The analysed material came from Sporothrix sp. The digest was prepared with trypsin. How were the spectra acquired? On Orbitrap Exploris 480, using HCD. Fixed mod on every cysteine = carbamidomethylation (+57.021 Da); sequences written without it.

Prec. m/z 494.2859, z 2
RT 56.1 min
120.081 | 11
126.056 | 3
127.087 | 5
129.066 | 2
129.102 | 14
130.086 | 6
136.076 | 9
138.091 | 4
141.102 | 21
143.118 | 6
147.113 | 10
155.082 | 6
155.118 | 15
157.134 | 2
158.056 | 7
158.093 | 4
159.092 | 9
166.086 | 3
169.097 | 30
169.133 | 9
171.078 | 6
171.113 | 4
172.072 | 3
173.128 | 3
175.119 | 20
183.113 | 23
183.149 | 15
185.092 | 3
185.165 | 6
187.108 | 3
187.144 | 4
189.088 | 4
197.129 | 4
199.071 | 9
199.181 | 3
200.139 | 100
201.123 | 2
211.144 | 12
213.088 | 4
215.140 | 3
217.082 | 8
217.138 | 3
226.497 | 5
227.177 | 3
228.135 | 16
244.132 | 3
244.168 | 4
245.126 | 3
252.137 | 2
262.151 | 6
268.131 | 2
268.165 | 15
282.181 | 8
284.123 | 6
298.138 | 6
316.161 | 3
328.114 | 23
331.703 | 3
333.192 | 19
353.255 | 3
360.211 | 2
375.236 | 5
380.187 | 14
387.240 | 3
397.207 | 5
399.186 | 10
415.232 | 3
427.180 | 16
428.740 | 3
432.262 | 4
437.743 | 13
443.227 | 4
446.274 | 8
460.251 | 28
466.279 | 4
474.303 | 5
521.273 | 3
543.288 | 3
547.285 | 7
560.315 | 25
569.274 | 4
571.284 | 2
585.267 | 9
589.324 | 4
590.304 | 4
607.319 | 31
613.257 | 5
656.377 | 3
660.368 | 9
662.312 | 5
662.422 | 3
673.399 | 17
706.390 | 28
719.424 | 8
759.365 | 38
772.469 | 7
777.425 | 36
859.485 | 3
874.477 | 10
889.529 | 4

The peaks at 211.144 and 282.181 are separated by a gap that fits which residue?
Measured gap 71.037 versus residue mass 71.037: a match to alanine (A).

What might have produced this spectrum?
* LPAVFPTSR - near certain

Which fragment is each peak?
* 175.12 = y1
* 262.15 = y2
* 460.25 = y4
* 607.32 = y5
* 706.39 = y6
* 777.43 = y7
* 874.48 = y8
* 437.74 = y8++
* 211.14 = b2
* 282.18 = b3
* 158.09 = y1-NH3
* 245.13 = y2-NH3
* 443.23 = y4-NH3
* 428.74 = y8-H2O++
* 183.15 = a2
* 268.17 = PAV internal
* 415.23 = PAVF internal
* 120.08 = imm F